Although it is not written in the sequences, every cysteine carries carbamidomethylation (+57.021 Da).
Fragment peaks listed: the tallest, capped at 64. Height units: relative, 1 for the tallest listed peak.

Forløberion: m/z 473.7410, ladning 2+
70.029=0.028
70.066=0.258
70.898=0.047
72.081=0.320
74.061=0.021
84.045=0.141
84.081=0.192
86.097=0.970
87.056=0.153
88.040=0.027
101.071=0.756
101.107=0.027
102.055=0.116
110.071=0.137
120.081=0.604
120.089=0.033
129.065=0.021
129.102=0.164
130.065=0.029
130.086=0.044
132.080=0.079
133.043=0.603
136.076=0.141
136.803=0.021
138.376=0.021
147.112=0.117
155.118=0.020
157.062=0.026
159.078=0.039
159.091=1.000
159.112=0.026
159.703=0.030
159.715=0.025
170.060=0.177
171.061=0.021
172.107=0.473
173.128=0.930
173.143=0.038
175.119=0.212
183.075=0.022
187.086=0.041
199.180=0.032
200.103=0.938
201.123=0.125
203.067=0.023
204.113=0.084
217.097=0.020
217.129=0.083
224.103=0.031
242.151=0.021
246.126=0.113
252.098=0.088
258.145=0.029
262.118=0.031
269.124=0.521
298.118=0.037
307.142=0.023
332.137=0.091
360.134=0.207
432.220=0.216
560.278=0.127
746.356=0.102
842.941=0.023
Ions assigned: {"84.045": "imm E-18", "86.097": "imm L/I", "101.071": "imm Q", "102.055": "imm E", "159.091": "imm W", "173.128": "a2", "175.119": "y1", "201.123": "b2", "432.220": "y4", "560.278": "y5", "746.356": "y6"}
Match: SLWQGAER
Est. probability: 0.45
Neutral mass: 945.467 Da

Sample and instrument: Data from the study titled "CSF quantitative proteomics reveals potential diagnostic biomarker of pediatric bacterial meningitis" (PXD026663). Sample: Homo sapiens. Conditions of this sample: material: cerebrospinal fluid. Digestion: trypsin. The mass spectrometer used for acquisition was Q Exactive. Fragment peaks have been charge-reduced to 1+ wherever their charge could be determined.